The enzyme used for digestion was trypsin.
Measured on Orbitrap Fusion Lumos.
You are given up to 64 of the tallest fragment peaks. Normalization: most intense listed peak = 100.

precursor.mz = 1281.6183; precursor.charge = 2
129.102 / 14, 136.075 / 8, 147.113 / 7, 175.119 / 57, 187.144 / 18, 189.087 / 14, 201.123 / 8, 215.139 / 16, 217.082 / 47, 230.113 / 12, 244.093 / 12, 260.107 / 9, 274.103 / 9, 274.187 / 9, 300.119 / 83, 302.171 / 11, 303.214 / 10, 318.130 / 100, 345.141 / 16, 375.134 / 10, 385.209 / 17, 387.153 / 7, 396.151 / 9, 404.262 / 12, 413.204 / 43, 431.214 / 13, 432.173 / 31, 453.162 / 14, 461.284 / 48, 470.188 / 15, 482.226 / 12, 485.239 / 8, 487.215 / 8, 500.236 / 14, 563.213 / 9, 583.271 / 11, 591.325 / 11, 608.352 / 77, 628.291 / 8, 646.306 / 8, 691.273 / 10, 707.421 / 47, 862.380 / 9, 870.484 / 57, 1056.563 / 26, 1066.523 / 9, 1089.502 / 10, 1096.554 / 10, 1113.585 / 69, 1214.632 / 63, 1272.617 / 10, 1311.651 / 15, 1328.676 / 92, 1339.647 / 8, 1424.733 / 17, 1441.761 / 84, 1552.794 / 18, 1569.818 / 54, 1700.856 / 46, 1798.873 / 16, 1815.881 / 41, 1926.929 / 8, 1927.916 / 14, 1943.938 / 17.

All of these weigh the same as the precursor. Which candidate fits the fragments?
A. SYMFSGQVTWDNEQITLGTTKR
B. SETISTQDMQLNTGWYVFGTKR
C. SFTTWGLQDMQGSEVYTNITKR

(B)

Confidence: 0.99
Fragment ions: imm(Y) 136.08, y1 175.12, int TI-CO 187.14, a2 189.09, int IS 201.12, int TI 215.14, b2 217.08, int TQ 230.11, int QD 244.09, int MQ 260.11, b3-H2O 300.12, int TIS 302.17, y2 303.21, b3 318.13, int TQD 345.14, int QDM 375.13, y3 404.26, b4-H2O 413.20, b4 431.21, int STQD 432.17, y4 461.28, b5-H2O 500.24, y5-NH3 591.33, y5 608.35, y6 707.42, b8 862.38, y7 870.48, y8 1056.56, y18(2+) 1066.52, y9-NH3 1096.55, y9 1113.59, y10 1214.63, parent-H2O(2+) 1272.62, y11-NH3 1311.65, y11 1328.68, y12-NH3 1424.73, y12 1441.76, y13-NH3 1552.79, y13 1569.82, y14 1700.86, y15-NH3 1798.87, y15 1815.88, y16-NH3 1926.93, y16 1943.94